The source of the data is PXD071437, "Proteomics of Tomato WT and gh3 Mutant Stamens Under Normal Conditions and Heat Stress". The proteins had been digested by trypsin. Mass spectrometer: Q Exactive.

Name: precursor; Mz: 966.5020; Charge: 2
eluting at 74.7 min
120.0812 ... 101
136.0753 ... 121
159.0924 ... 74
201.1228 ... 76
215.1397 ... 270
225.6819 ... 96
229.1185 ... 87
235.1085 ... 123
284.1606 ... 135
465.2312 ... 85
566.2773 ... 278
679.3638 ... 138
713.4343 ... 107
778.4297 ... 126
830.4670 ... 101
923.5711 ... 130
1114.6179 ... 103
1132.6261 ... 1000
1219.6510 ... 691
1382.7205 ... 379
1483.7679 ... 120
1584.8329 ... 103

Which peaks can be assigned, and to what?
y5 at 465.2312 | y6 +T at 566.2773 | y7 +I at 679.3638 | y8 +V at 778.4297 | y12 at 1132.6261 | y13 +S at 1219.6510 | y14 +Y at 1382.7205 | y15 +T at 1483.7679 | b2 +FS at 235.1085 | y12-H2O at 1114.6179 | internal SI at 201.1228 | internal IT at 215.1397 | imm F at 120.0812 | imm Y at 136.0753

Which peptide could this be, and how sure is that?
FSITTYSPTGVVITSSGSK - high, 99%